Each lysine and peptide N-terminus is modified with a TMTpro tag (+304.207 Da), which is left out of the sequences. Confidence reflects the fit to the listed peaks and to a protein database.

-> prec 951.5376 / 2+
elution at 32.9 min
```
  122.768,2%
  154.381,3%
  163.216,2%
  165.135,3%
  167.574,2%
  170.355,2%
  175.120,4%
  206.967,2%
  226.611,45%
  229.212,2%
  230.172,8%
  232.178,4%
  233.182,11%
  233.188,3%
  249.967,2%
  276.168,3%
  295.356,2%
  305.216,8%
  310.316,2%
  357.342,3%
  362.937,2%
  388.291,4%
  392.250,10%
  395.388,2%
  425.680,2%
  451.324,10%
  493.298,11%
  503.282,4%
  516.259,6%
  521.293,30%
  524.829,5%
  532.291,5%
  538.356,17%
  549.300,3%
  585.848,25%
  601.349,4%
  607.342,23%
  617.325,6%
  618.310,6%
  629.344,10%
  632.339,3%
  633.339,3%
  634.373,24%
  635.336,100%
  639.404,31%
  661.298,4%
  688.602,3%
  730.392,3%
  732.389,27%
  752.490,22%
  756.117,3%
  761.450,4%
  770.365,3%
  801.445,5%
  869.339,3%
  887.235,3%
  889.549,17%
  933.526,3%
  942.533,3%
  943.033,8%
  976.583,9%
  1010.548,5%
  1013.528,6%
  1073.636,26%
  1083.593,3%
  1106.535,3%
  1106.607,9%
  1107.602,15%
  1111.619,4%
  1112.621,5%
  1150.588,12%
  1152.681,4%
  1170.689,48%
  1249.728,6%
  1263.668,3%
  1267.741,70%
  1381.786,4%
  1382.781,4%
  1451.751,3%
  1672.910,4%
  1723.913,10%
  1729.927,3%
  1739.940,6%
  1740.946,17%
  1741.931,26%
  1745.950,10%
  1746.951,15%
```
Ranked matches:
#1 SENPPPSHLTSK, 0.99
Theoretical neutral mass: 1901.0504 Da
Precursor error: +5.4 ppm
Intensity explained: 67%
From protein: G protein-regulated inducer of neurite outgrowth 3 (Gprin3, Q8BWS5)
Organism: Mus musculus
Neutral mass: 1901.061 Da
Order not fixed by the main ion series: none
Peak identities: tag ion at 305.216; b1 at 392.250; y1 at 451.324; a2 at 493.298; b2-H2O at 503.282; int PPPSH at 516.259; b2 at 521.293; int PPSHL at 532.291; y2 at 538.356; y8^2 at 585.848; a3 at 607.342; b3-H2O at 617.325; b3-NH3 at 618.310; int PPPSHL at 629.344; b9^2 at 632.339; int PPSHLT at 633.339; y9^2 at 634.373; b3 at 635.336; y3 at 639.404; b4 at 732.389; y4 at 752.490; y5 at 889.549; prec-H2O^2 at 942.533; prec-NH3^2 at 943.033; y6 at 976.583; b7 at 1013.528; y7 at 1073.636; b8 at 1150.588; y8-H2O at 1152.681; y8 at 1170.689; y9-H2O at 1249.728; b9 at 1263.668; y9 at 1267.741; y10 at 1381.786; y10 iso1 at 1382.781; b11 at 1451.751

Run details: The sample comes from Mus musculus. The sample: run type: fraction series; material: neocortex; fraction: basic pH fraction 64. Enzyme: trypsin. Spectra were recorded on Orbitrap Exploris 480 using HCD fragmentation.